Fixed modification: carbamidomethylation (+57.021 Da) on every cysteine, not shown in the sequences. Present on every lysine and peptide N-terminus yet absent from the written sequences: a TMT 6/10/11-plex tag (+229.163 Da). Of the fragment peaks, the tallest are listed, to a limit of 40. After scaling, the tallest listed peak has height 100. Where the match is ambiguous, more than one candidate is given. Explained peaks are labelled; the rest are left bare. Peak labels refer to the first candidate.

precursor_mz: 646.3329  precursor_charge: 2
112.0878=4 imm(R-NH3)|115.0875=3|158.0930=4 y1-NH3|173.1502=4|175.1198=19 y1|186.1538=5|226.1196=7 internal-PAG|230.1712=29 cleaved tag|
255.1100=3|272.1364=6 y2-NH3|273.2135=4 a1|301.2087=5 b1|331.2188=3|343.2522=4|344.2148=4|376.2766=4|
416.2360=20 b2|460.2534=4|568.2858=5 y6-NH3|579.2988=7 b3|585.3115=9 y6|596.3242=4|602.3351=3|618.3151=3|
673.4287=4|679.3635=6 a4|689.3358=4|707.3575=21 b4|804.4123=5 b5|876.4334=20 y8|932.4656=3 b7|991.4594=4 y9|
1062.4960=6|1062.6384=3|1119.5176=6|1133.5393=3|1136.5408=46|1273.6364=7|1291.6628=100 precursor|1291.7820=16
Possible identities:
1) ADYQPAGANR (prob. 99%)
Theoretical neutral mass: 1290.6520 Da
Error: -0.5 ppm
Bonds covered: 7 of 9
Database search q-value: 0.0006
Specificity: one end was not made by the enzyme

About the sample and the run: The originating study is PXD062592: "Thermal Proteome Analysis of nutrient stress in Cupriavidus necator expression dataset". The biological source of the sample is Cupriavidus necator H16. Recorded for this sample: strain: H16; material: cells. Protease for the digest: trypsin. Spectra were acquired on Q Exactive. Charge deconvolution was applied to those fragments whose charge was readable.